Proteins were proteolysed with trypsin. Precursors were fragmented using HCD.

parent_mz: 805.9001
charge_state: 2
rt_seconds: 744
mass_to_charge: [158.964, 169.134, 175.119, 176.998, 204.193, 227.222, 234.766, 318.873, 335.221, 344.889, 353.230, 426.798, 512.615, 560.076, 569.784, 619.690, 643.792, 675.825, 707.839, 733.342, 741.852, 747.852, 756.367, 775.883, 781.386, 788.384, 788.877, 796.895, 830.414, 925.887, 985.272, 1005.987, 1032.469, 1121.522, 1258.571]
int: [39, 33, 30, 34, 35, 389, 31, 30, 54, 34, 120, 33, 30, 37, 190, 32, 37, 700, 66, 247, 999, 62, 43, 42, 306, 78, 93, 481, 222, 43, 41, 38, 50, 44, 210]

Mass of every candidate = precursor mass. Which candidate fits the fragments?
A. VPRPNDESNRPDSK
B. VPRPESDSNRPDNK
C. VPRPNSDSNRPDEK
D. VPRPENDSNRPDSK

Option B, VPRPESDSNRPDNK.

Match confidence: very high
Matched peaks: 169.13 a2, 335.22 b3-18, 353.23 b3, 569.78 b10^2, 675.83 b12^2, 707.84 y12^2, 747.85 y13-17^2, 756.37 y13^2, 781.39 b7, 796.90 parent-18^2, 830.41 y7, 1032.47 y9, 1258.57 y11